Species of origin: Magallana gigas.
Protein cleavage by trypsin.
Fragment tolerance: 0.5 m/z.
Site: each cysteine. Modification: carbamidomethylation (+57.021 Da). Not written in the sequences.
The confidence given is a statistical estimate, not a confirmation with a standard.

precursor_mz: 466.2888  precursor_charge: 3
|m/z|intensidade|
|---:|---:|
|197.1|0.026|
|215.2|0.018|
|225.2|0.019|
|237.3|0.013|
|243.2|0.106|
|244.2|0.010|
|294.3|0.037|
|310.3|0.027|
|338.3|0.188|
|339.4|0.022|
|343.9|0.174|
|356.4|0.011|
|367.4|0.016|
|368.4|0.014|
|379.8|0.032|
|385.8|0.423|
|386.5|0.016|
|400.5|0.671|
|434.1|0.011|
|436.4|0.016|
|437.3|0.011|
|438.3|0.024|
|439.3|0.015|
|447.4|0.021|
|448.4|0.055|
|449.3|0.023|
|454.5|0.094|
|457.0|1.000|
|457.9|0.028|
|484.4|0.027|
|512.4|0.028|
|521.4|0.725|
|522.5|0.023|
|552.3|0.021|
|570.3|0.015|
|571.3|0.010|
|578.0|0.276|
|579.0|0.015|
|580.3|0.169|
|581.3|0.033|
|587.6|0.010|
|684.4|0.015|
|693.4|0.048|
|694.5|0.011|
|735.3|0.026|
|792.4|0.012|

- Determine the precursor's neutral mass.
  Neutral mass = 3 × (m/z − 1.00728) = 1395.845 Da.

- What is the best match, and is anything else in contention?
  EILEILVNGLKR [99%]

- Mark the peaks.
  y8^2 457.0, y9^2 521.4, y7^2 400.5, y10^3 385.8, y10^2 578.0, b3-H2O 338.3, y6^2 343.9, b5-H2O 580.3, b2 243.2, b6-H2O 693.4, y5^2 294.3, b5-H2O 13C 581.3, y9-H2O^2 512.4, b6-H2O 13C 694.5

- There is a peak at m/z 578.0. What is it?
  Ion y10^2 is the peak at m/z 578.0: the last 10 residues (LEILVNGLKR), charge 2+.

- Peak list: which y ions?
  y5, y6, y7, y8, y9 and y10.